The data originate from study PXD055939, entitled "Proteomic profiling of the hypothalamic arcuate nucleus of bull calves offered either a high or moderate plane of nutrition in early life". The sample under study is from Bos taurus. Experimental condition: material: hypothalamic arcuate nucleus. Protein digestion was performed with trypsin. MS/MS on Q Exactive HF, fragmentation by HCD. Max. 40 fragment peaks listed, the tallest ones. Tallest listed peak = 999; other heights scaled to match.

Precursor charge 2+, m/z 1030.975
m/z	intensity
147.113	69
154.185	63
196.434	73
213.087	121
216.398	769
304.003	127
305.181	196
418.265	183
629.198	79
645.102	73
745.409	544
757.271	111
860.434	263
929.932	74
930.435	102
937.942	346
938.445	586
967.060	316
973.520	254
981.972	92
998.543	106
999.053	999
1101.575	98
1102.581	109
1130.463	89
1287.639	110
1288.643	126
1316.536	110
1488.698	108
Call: GEPDSSSNWQLDPTELASK (0.99)
Modified residues: none | Formula: C87H133N23O35 | Theoretical neutral mass: 2059.9334 Da | Cleavages seen: 8 of 18 | Observed mass: 2059.935 Da
What each peak is: 938.445 (y17++ 13C); 745.409 (y7); 937.942 (y17++); 860.434 (y8); 973.520 (y9); 305.181 (y3); 418.265 (y4); 1316.536 (b12); 1102.581 (y10 13C); 1101.575 (y10); 147.113 (y1)